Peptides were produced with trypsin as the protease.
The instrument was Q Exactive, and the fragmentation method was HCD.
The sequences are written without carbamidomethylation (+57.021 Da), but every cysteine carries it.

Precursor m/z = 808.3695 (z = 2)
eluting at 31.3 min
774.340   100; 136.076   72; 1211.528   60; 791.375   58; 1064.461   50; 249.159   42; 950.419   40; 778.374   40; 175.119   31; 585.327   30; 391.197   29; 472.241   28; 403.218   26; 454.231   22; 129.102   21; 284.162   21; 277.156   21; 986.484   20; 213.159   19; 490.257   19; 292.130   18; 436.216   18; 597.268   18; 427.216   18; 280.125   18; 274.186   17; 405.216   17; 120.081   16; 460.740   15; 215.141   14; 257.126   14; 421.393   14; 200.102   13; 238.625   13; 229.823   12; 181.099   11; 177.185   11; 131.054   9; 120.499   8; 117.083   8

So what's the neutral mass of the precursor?
Take the m/z, subtract 1.00728, multiply what remains by 2, and you get 1614.724 Da.

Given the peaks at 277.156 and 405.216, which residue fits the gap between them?
Measured gap 128.060 versus residue mass 128.059: a match to glutamine (Q).

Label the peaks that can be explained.
175.119 → y1
391.197 → y3
490.257 → y4
778.374 → y7
950.419 → y9
1064.461 → y10
1211.528 → y11
277.156 → b2
405.216 → b3
597.268 → y11-H2O^2
249.159 → a2
292.130 → YQ internal
120.081 → immonium F
136.076 → immonium Y

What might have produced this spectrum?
{"LYQFNGDNSSVSER": "99%"}

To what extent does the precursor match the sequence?
The m/z calculates to 808.3710, so the error is -1.8 ppm.